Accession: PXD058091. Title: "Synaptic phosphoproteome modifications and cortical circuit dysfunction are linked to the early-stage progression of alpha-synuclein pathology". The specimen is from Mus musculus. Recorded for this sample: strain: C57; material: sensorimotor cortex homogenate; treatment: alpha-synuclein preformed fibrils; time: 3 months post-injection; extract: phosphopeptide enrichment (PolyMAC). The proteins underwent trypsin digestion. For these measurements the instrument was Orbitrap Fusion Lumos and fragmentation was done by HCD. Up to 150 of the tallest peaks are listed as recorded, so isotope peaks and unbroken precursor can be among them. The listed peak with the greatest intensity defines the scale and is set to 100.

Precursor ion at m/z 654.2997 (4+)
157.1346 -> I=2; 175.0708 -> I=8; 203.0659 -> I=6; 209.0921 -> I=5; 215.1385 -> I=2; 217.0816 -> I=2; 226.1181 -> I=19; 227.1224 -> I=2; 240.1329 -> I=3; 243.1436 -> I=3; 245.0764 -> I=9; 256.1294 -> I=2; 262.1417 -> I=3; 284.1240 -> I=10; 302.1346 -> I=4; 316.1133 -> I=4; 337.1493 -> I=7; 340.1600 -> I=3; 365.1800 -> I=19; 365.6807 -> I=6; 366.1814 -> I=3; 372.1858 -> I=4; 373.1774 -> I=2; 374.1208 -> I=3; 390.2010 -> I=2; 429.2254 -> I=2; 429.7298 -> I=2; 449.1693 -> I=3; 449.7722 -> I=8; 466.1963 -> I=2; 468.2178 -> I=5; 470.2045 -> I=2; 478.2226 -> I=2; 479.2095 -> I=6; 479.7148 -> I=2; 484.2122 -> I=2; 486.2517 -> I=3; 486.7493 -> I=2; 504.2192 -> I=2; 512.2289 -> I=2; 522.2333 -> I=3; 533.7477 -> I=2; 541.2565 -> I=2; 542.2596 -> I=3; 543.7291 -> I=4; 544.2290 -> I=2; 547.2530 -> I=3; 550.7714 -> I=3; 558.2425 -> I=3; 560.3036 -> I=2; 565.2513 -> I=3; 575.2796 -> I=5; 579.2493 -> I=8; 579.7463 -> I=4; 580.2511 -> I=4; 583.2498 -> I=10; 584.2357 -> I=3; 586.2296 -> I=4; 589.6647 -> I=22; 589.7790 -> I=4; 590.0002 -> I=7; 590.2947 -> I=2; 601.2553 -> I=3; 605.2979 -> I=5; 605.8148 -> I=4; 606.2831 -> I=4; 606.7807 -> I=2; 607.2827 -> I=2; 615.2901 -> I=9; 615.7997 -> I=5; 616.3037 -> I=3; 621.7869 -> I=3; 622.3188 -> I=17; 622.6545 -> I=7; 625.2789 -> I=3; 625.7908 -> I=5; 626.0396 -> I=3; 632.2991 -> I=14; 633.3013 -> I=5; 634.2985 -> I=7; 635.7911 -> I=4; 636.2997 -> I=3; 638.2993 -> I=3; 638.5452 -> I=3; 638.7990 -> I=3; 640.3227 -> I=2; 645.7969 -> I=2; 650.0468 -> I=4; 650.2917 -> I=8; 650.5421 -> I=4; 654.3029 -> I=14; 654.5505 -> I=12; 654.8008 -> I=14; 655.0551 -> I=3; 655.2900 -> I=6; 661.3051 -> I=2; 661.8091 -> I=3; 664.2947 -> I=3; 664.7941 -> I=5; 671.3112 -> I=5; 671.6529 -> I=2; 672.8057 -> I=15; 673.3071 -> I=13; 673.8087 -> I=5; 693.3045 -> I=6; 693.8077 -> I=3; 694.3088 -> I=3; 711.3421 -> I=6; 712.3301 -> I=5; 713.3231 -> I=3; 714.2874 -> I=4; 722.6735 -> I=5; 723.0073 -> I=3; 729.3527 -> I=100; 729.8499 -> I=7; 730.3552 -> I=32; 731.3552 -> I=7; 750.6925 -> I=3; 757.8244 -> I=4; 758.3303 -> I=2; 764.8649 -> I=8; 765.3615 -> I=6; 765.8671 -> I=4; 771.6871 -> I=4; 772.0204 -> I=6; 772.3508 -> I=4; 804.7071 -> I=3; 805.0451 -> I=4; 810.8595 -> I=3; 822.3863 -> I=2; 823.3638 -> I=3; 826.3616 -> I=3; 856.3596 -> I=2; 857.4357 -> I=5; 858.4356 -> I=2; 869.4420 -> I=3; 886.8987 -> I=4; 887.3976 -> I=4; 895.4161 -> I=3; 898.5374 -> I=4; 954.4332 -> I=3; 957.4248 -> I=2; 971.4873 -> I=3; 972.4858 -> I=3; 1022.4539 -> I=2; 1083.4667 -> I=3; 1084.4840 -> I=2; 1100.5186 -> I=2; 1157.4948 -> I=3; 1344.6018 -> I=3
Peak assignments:
y2+ +DK: 262.1417
y3+ +Q: 390.2010
y5+ +GQ: 575.2796
y6+ +G: 632.2991
y7+ +P: 729.3527
y7++: 365.1800
y8++ +K: 429.2254
y9+ +N: 971.4873
y9++: 486.2517
y10++ +E: 550.7714
y11++ +E: 615.2901
y12+ +D: 1344.6018
y12++: 672.8057
y14++ +AL: 764.8649
y16++ +DE: 886.8987
y17+++ +K: 634.2985
y19+++ +HQ: 722.6735
y20+++ +M(ox): 771.6871
y21+++ +V: 804.7071
b2+ +DS: 203.0659
b3+ +V: 302.1346
b4+ +M(ox): 449.1693
b5+ +H: 586.2296
b6+ +Q: 714.2874
b8++ +KD: 479.2095
b9++ +E: 543.7291
b10+ +A: 1157.4948
b10++: 579.2493
b11++ +L: 635.7911
b12++ +D: 693.3045
b13++ +E: 757.8244
b22+++: 823.3638
y3-H2O+: 372.1858
y3-NH3+: 373.1774
y7-H2O+: 711.3421
y7-NH3+: 712.3301
y10-NH3++: 542.2596
y11-H2O++: 606.2831
y12-NH3++: 664.2947
b3-H2O+: 284.1240
b5-CH4SO+: 522.2333
b6-CH4SO+: 650.2917
b8-H2O++: 470.2045
b9-CH4SO+: 1022.4539
a2+: 175.0708
parent-CH4SO++++: 638.2993
parent-NH3++++: 650.0468
internal DE-CO: 217.0816
internal NK: 243.1436
internal DE: 245.0764
internal DEA: 316.1133
internal PGGQ: 340.1600
internal DEE: 374.1208
internal PGGQQ: 468.2178
internal VM(ox)HQ: 512.2289
internal M(ox)HQK: 541.2565
internal PGGQQD: 583.2498
y7++ 13C: 365.6807
y7++ 13C2: 366.1814
b8++ 13C: 479.7148
y9++ 13C: 486.7493
b9++ 13C: 544.2290
b10++ 13C: 579.7463
b10++ 13C2: 580.2511
y11-H2O++ 13C: 606.7807
y11-H2O++ 13C2: 607.2827
y6+ 13C: 633.3013
parent-CH4SO++++ 13C: 638.5452
parent-CH4SO++++ 13C2: 638.7990
y12-NH3++ 13C: 664.7941
y12++ 13C: 673.3071
y12++ 13C2: 673.8087
b12++ 13C: 693.8077
b12++ 13C2: 694.3088
y19+++ 13C: 723.0073
y7+ 13C: 730.3552
y7+ 13C2: 731.3552
b13++ 13C: 758.3303
y14++ 13C: 765.3615
y14++ 13C2: 765.8671
y20+++ 13C: 772.0204
y20+++ 13C2: 772.3508
y21+++ 13C: 805.0451
y16++ 13C: 887.3976
Best match: DSVM(ox)HQKDEALDEENKPGGQQDK (0.99)
Calculated monoisotopic mass: 2613.1613 Da; Explained intensity: 63%; Backbone bonds with an ion: 20 of 22; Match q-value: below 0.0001; Protein: Microtubule-associated protein 1A (Map1a, Q9QYR6); Residues: 1369-1391; Taxon: Mus musculus; Precursor neutral mass: 2613.170 Da; Residues whose order the peaks leave open: D1-S2, G19-Q20